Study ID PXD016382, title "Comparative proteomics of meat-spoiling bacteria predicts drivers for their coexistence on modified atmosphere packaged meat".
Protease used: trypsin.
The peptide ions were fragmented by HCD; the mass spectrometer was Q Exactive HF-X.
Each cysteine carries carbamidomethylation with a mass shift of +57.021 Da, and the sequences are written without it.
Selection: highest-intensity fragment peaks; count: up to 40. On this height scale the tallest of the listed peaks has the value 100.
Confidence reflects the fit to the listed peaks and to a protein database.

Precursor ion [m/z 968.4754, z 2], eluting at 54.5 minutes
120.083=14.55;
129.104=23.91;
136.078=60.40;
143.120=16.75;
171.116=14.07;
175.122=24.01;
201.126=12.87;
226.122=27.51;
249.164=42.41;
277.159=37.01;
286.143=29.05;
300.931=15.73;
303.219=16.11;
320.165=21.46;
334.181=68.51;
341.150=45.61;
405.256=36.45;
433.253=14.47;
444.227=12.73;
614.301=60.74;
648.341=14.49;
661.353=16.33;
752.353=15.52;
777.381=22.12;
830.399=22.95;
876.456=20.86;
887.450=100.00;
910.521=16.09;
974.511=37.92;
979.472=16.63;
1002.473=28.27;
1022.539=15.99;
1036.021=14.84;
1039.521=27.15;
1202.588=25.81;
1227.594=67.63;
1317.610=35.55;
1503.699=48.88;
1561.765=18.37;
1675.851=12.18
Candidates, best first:
#1 YLGVWDYYVETEDRK (99%)
Mods: none
Formula: C90H126N20O28
Bond coverage: 10 of 14
Protein's organism: Brochothrix thermosphacta
Observed mass: 1934.936 Da
Order not fixed by the main ion series: Y1-L2, T11-D13, R14-K15
Ion assignments: b(3) (334.181), Imm-Y (136.078), y(11) (1503.699), a(2) (249.164), b(2) (277.159), a(4) (405.256), y(10) (1317.610), y(8) (1039.521), y(9) (1202.588), y(1)-H2O (129.104), y(13)++ (830.399), y(6) (777.381), y(7) (876.456), y(2) (303.219), y(11)++ (752.353), y(5) (648.341), b(4) (433.253)
Looks chimeric with: GLDISNVSHVYNFDIPQDPESYVHR/3 at m/z 967.81, with b(2) (171.116), y(1) (175.122), b(3) (286.143), y(5) (661.353), y(7) (887.450), y(8) (1002.473), b(10) (1022.539), y(10) (1227.594)